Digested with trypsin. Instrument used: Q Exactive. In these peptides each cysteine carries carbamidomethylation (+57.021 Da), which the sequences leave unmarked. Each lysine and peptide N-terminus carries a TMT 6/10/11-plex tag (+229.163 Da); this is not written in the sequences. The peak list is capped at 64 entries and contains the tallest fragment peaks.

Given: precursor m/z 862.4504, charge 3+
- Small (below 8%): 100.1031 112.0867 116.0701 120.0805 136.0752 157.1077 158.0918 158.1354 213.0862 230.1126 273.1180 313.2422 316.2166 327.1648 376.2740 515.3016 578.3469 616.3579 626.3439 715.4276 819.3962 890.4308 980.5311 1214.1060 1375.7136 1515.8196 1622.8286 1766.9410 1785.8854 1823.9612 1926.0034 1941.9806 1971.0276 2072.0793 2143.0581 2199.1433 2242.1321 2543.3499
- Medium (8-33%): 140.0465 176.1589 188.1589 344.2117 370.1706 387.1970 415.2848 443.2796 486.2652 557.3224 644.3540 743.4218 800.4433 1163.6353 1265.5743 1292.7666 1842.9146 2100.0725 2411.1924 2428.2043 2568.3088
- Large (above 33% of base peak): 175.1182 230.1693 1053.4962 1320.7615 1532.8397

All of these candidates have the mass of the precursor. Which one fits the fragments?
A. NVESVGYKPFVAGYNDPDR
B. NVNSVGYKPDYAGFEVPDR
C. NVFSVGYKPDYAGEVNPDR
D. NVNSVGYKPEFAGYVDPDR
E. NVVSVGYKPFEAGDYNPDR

B fits best. Count the b and y ions that match: 8 for A, 26 for B, 8 for C, 18 for D and 9 for E.

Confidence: very strong
Peak labels: 112.0867: immonium R-NH3 | 120.0805: immonium F | 136.0752: immonium Y | 157.1077: y1-H2O | 158.0918: y1-NH3 | 175.1182: y1 | 213.0862: internal PD | 230.1693: tag ion | 273.1180: y2-NH3 | 316.2166: a1 | 344.2117: b1 | 370.1706: y3-NH3 | 387.1970: y3 | 415.2848: a2 | 443.2796: b2 | 486.2652: y4 | 557.3224: b3 | 578.3469: internal GYK | 616.3579: a4 | 626.3439: b4-H2O | 644.3540: b4 | 715.4276: a5 | 743.4218: b5 | 800.4433: b6 | 819.3962: y7 | 890.4308: y8 | 1053.4962: y9 | 1265.5743: y11 | 1292.7666: a8 | 1320.7615: b8 | 1515.8196: b10-NH3 | 1532.8397: b10 | 1622.8286: y12 | 1766.9410: b12 | 1785.8854: y13 | 1823.9612: b13 | 1842.9146: y14 | 1941.9806: y15 | 1971.0276: b14 | 2072.0793: a15 | 2100.0725: b15 | 2143.0581: y17 | 2199.1433: b16 | 2242.1321: y18